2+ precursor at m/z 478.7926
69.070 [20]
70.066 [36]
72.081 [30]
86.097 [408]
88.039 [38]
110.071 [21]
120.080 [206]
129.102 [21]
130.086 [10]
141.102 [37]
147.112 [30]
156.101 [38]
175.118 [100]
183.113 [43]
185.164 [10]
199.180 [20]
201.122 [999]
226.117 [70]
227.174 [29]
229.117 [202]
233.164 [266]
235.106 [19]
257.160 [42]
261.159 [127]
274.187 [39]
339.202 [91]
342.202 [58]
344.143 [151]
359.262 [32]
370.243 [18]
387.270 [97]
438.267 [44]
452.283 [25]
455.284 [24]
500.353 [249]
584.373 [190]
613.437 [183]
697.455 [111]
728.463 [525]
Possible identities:
#1 DIDILIVR, 99%
Modifications: none | Chemical formula: C43H77N11O13 | Mass error: +0.4 ppm | Matched intensity: 69% | Bonds covered: 6 of 7 | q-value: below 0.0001 | Source protein: Isocitrate dehydrogenase [NAD] subunit gamma 1, mitochondrial (Idh3g, P70404) | Location: 160-167 | Organism: Mus musculus | Measured neutral mass: 955.571 Da | Stretches of unproven order: D1-I2
Fragment assignments: immonium V (72.081) | immonium L/I (86.097) | a1 (88.039) | y1 (175.118) | internal IL-CO (199.180) | a2 (201.122) | internal IL (227.174) | b2 (229.117) | y2-NH3 (257.160) | y2 (274.187) | internal IDI (342.202) | b3 (344.143) | y3-NH3 (370.243) | y3 (387.270) | internal IDIL (455.284) | y4 (500.353) | y5 (613.437) | y6 (728.463)

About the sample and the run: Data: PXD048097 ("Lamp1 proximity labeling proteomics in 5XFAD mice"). The specimen is from Mus musculus. Recorded for this sample: treatment: proximity labeling with Lamp1 bait. The protease used was trypsin. How were the spectra acquired? On Q Exactive, using HCD.